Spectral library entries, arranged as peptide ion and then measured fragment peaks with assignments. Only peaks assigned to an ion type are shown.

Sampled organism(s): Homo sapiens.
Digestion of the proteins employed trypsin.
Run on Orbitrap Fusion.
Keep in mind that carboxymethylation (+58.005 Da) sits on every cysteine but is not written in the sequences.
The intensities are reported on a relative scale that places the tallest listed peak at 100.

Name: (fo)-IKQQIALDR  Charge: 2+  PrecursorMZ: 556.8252
112.0872   4 (imm(R-NH3))
175.1193   54 (y1)
185.1288   4 (internal IA)
252.1716   39 (b2-H2O)
270.1831   12 (b2)
290.1475   6 (y2)
380.2320   24 (b3-H2O)
381.2208   5 (b3-NH3)
398.2421   13 (b3)
403.2319   17 (y3)
413.2336   10 (y7-H2O^2)
422.2366   18 (y7^2)
474.2713   48 (y4)
477.7721   7 (y8-NH3^2)
486.2902   10 (y8^2)
508.2866   7 (b4-H2O)
526.3018   7 (b4)
547.8246   31 (p-H2O^2)
548.3217   47 (p-NH3^2)
587.3567   45 (y5)
697.4078   6 (y6-H2O)
698.3948   13 (y6-NH3)
715.4167   68 (y6)
825.4631   7 (y7-H2O)
826.4550   37 (y7-NH3)
843.4731   100 (y7)
Probability correct: 0.90